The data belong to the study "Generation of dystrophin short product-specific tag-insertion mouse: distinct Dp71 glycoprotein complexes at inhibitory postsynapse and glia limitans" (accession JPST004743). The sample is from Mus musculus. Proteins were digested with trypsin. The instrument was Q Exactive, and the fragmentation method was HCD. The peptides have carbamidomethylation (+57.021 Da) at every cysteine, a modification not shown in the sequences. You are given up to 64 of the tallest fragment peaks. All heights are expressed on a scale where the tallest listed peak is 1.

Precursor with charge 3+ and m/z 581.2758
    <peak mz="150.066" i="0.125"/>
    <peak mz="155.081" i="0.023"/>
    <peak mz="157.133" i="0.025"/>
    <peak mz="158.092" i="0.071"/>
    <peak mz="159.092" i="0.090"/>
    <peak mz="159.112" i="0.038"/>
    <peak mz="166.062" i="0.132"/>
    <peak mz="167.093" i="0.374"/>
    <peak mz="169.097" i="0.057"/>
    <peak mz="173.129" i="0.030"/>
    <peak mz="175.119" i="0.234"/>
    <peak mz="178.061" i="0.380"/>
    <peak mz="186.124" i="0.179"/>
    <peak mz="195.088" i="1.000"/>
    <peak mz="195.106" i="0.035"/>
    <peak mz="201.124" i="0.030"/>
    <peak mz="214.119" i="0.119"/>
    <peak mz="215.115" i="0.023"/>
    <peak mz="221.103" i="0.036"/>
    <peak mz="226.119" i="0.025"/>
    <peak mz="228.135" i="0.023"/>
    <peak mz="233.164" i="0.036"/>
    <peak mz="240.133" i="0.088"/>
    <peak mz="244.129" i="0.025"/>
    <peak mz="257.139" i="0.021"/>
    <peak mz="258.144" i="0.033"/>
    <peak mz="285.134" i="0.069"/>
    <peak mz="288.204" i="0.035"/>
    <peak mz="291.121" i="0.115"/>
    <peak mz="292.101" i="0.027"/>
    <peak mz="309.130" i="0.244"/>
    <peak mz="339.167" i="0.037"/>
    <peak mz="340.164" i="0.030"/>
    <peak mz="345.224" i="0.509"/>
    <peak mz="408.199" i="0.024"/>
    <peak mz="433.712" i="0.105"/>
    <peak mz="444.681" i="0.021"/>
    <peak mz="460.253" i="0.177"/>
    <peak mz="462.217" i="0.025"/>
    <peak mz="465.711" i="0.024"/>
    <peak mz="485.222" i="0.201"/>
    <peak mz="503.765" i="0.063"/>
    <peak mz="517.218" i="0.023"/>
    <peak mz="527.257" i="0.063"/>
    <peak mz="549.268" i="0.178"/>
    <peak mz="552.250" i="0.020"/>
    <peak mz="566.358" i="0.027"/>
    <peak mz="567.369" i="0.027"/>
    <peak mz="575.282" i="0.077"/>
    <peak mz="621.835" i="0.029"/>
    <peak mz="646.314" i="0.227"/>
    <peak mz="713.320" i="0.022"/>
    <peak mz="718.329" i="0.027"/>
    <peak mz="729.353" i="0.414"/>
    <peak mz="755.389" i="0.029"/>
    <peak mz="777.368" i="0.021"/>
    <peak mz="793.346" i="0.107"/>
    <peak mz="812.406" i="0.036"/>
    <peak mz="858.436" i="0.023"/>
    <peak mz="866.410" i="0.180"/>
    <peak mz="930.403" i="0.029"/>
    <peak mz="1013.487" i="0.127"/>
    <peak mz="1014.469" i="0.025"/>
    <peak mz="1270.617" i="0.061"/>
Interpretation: GHNVGSLFHM(ox)ADDLGR [confident]
Modified residues: oxidation on M10; Molecular formula: C73H112N24O24S; Error: +3.1 ppm; Intensity explained: 70%; Bonds covered: 11 of 15; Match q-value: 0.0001; From protein: Dystrophin Dp71b (Dmd, A0A023ZT56); Organism: Mus musculus; Measured neutral mass: 1740.806 Da
Interpreted peaks:
y1-NH3: 158.092
a2: 167.093
int. SL-CO: 173.129
y1: 175.119
int. NV-CO: 186.124
b2: 195.088
int. SL: 201.124
int. NV: 214.119
y2-NH3: 215.115
int. VGS-H2O: 226.119
int. GSL-H2O: 240.133
int. VGS: 244.129
int. FH-CO: 257.139
int. GSL: 258.144
int. FH: 285.134
b3-H2O: 291.121
b3-NH3: 292.101
b3: 309.130
y3: 345.224
b4: 408.199
y8-CH4SO++: 433.712
y4: 460.253
y8++: 465.711
b6: 552.250
y5: 575.282
y6: 646.314
y7-CH4SO: 729.353
y7: 793.346
b8: 812.406
y8-CH4SO: 866.410
y8: 930.403
y12-CH4SO: 1270.617